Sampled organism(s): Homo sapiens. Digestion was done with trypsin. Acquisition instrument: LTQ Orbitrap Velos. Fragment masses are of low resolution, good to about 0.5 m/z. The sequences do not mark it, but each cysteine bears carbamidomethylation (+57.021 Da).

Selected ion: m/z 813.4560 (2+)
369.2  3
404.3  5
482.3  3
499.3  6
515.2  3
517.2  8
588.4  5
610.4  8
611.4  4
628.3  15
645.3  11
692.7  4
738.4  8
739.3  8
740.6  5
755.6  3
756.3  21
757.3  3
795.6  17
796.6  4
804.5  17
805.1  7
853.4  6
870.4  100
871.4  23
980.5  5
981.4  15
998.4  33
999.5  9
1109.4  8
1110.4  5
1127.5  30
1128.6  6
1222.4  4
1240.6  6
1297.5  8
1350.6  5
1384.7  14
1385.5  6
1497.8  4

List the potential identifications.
{"KLSGLEQPQGALQTR": "99%"}

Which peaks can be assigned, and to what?
b4-NH3 at 369.2, y3 at 404.3, b5 at 499.3, y4 at 517.2, y5 at 588.4, b6-H2O at 610.4, b6 at 628.3, y6 at 645.3, y13++ at 692.7, b7-H2O at 738.4, b7-NH3 at 739.3, b7 or y7-NH3 at 756.3, p-H2O++ at 804.5, b8 at 853.4, y8 at 870.4, y8 iso1 at 871.4, y9-H2O at 980.5, b9 at 981.4, y9 at 998.4, y9 iso1 at 999.5, y10 at 1127.5, y10 iso1 at 1128.6, y11 at 1240.6, y12 at 1297.5, b13 at 1350.6, y13 at 1384.7, y13 iso1 at 1385.5, y14 at 1497.8

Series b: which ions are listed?
b5, b6, b8, b9 and b13.

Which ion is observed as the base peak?
m/z 870.4 is y8: the last 8 residues (PQGALQTR), charge 1+.